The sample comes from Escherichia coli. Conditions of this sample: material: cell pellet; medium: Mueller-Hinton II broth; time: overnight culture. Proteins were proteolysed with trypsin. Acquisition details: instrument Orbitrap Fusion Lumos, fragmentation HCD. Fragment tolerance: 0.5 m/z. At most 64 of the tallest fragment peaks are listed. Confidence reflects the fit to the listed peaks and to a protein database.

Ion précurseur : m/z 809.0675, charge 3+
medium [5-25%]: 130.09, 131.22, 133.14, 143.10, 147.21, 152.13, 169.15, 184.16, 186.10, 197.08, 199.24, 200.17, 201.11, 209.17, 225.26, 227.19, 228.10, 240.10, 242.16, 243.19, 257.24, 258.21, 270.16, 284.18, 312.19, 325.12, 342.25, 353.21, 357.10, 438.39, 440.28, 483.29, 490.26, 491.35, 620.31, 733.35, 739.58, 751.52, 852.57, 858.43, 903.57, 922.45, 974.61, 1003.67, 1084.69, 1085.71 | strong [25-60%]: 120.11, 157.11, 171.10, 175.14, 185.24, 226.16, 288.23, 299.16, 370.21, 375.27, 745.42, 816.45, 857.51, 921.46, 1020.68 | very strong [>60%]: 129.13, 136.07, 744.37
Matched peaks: {"y1 +R": 175.14, "y2 +L": 288.23, "y3 +S": 375.27, "y4 +D": 490.26, "y8": 921.46, "b2 +AI": 185.24, "b4 +AN": 370.21, "b5 +I": 483.29, "b9": 852.57, "y5-17": 620.31, "y6-18": 733.35, "b4-17": 353.21, "a3": 228.10, "a2 or y1-18": 157.11, "Imm-Y": 136.07, "y8+i": 922.45}
Sequences that fit: {"AIANIAQGLESC[+57.0215]LYLGNM[+15.9949]DSLR": "confident"}
Modified residues: carbamidomethylation on C12 and oxidation on M18
Calculated monoisotopic mass: 2424.1777 Da
Mass error: +1.2 ppm
Matched intensity: 30%
Cleavages seen: 9 of 21
Measured neutral mass: 2424.181 Da